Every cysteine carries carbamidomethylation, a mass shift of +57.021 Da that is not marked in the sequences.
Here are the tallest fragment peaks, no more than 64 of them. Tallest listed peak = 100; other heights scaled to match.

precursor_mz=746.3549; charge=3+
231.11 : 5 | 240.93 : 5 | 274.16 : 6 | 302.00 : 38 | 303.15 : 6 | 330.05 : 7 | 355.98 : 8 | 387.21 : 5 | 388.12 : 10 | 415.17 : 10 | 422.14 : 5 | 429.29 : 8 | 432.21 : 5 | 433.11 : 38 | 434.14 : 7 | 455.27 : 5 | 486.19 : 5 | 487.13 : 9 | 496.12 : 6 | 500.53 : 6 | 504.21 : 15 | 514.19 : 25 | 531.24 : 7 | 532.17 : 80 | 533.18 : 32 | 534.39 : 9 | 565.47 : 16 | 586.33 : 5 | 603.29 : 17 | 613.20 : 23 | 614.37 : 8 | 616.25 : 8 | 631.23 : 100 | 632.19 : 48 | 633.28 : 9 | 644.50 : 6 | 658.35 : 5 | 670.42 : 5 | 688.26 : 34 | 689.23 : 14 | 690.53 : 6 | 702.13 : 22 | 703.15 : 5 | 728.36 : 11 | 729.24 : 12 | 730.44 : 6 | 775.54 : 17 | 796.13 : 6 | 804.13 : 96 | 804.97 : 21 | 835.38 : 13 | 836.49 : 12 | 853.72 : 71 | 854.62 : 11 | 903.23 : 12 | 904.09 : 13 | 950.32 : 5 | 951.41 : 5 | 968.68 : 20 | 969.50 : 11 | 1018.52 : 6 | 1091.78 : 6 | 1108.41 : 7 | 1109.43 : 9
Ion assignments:
m/z 631.23: b6
m/z 804.13: y16++
m/z 532.17: y5 or b5
m/z 853.72: y17++ or b17++
m/z 632.19: b6 isotope
m/z 302.00: b3
m/z 433.11: y4 or b4
m/z 688.26: b7
m/z 514.19: b5-H2O or y5-H2O
m/z 613.20: b6-H2O
m/z 702.13: y14++
m/z 968.68: y19++
m/z 603.29: y6
m/z 775.54: y15++
m/z 565.47: y11++
m/z 504.21: a5 or b10++
m/z 835.38: b8
m/z 903.23: y18++ or b18++
m/z 415.17: y4-H2O or b4-H2O
m/z 614.37: b6-H2O isotope
m/z 1108.41: b11
m/z 274.16: a3
m/z 950.32: b9
Peptide call: SDVMVVGFDGTPDGEKAVNDGK 99%
Mods: none; Elemental formula: C94H149N25O36S; Precursor mass error: +5.0 ppm; Matched intensity: 68%; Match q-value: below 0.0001; Protein match: Ribose import binding protein RbsB (rbsB, P02925); Protein positions: 232-253; Species: Escherichia coli; Measured neutral mass: 2236.043 Da; Order not fixed by the main ion series: S1-V3, M4-V6, G10-T11, P12-K16, A17-K22

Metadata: Sample origin: Escherichia coli. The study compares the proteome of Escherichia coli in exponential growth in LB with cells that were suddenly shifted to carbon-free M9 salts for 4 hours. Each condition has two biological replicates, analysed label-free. The sample: material: cells. The digestion used trypsin. Instrument = LTQ Orbitrap Elite; fragmentation = CID. Low-resolution MS/MS; allow 0.5 m/z on fragment masses.